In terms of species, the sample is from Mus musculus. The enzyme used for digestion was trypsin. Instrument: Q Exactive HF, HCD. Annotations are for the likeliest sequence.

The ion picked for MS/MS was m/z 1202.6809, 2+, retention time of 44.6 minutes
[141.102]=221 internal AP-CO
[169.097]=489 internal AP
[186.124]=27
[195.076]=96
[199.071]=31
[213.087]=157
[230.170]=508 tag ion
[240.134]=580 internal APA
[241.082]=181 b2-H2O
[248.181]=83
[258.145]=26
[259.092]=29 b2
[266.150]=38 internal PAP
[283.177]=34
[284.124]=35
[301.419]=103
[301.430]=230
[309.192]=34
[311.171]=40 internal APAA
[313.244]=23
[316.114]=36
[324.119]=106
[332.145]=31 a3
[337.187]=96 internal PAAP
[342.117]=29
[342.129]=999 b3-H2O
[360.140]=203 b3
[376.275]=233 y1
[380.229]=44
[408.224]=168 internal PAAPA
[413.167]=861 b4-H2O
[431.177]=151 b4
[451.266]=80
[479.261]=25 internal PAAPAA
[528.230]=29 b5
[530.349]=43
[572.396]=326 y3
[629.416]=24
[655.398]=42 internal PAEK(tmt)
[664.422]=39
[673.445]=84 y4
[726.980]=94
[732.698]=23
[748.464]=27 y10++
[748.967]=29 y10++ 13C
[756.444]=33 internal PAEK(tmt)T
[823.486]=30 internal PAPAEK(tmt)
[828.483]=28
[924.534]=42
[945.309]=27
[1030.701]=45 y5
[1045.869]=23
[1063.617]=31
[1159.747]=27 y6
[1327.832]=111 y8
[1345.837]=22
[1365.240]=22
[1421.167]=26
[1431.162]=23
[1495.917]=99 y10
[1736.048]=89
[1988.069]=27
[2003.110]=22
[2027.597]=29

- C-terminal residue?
  That is lysine (K).

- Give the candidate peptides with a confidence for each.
  1) (ac)-SETAPAAPAAPAPAEK(tmt)TPVK(tmt) (prob. 0.99)

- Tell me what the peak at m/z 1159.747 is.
  The ion at m/z 1159.747 is y6, corresponding to the last 6 residues (EKTPVK), charge 1+.

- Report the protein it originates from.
  Histone H1.4 (H1-4, P43274), residues 2 to 21.

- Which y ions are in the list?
  y1, y3, y4, y5, y6, y8 and y10.